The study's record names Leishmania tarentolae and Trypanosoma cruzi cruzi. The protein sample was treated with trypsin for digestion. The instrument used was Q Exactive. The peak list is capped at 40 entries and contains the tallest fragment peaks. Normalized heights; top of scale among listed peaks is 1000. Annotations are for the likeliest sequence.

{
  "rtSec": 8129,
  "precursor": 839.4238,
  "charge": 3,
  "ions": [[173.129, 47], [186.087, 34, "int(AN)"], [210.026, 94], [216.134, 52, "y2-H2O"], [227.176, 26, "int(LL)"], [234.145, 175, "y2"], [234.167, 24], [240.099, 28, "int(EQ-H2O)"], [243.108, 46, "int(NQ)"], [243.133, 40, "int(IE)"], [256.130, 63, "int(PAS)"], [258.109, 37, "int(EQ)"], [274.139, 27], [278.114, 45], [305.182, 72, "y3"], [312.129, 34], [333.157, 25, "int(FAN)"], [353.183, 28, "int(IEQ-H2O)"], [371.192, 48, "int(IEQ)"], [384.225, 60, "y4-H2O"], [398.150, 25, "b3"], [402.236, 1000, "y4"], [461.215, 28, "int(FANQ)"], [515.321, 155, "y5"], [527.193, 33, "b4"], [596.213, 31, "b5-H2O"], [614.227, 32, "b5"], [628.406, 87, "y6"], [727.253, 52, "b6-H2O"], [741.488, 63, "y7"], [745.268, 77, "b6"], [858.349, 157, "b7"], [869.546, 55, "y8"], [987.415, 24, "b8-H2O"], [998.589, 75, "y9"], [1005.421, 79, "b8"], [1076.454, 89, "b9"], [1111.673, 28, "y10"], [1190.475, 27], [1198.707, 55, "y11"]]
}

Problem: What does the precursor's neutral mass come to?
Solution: It comes to 2515.250 Da, via (m/z − 1.00728) × 3.

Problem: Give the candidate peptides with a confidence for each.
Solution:
1. EMHESMIFANQSIEQLLIPASK, probability 99%

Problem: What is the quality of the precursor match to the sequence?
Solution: The calculated m/z is 839.4223, so the error is +1.8 ppm.

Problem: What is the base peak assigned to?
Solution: The signal at m/z 402.236 is annotated y4: the last 4 residues (PASK), charge 1+.

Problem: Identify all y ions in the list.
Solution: y2, y3, y4, y5, y6, y7, y8, y9, y10 and y11.